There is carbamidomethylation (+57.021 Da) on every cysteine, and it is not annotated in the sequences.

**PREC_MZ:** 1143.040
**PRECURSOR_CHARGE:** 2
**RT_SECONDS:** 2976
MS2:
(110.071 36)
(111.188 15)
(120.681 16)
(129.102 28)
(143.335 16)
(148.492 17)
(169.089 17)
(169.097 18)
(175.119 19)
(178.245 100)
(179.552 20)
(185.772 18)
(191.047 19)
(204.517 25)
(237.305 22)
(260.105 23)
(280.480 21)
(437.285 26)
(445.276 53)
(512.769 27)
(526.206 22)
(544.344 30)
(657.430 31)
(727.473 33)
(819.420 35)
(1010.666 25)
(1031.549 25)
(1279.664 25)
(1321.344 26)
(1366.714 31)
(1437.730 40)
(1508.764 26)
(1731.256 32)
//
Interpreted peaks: 445.28 = y4, 544.34 = y5 +V, 657.43 = y6 +L, 1031.55 = y9 +MQD, 1279.66 = y11 +TF, 1366.71 = y12 +S, 1437.73 = y13 +A, 1508.76 = y14 +A, 260.11 = b2 +MQ, 129.10 = y1-H2O
Sequence: MQQNM(ox)QAASTFMQDLVLNAK (0.85)
Molecular formula: C95H157N27O32S3
Calculated monoisotopic mass: 2284.0650 Da
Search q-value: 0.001
Neutral mass: 2284.065 Da
Specificity: one end was not made by the enzyme
Order not shown by the fragments: M1-Q2, Q3-Q6, T10-F11, M12-D14, L17-K20

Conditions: Organism(s): Prevotella intermedia ATCC 25611 = DSM 20706. Sample details: strain: ATCC 25611. Digest: trypsin. Note that the instrument was Orbitrap Fusion Lumos.